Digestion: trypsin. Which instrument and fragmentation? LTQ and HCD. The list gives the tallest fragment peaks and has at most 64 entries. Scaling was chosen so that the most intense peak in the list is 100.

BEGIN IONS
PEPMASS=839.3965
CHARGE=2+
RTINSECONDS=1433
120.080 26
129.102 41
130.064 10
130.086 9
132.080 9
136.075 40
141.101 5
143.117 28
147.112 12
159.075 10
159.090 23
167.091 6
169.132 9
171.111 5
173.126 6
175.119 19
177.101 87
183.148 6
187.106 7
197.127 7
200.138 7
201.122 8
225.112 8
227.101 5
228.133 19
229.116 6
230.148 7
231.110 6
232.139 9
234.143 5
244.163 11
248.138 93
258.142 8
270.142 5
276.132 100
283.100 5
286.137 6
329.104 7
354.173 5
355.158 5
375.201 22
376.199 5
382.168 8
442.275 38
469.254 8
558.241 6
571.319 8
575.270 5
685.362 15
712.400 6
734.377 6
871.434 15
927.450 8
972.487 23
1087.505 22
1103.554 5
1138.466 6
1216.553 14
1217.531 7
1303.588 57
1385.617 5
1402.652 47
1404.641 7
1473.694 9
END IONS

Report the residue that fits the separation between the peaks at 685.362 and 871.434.
gap=186.072; residue=tryptophan (W); residue mass=186.079

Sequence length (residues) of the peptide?
A total of 14 residues.

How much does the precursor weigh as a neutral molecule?
1676.778 Da, calculated as (m/z − 1.00728) × 2.

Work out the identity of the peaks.
175.119 y1 +R, 232.139 y2 +G, 442.275 y4 +PL, 571.319 y5 +E, 685.362 y6 +N, 871.434 y7 +W, 972.487 y8 +T, 1087.505 y9 +D, 1216.553 y10 +E, 1303.588 y11 +S, 1402.652 y12 +V, 1473.694 y13 +A, 276.132 b2 +[Carbamidomethyl]-FA, 375.201 b3 +V, 1385.617 y12-NH3, 177.101 a1, 248.138 a2, 143.117 int AV-CO, 171.111 int AV, 187.106 int VS, 227.101 int EP, 258.142 int AVS, 120.080 imm(F), 159.090 imm(W)

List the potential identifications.
[Carbamidomethyl]-FAVSEDTWNEPLGR
Confidence in the match: strong, 85%

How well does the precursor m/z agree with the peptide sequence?
The theoretical m/z is 839.3970, which gives an error of -0.6 ppm.

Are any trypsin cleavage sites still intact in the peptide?
There are none.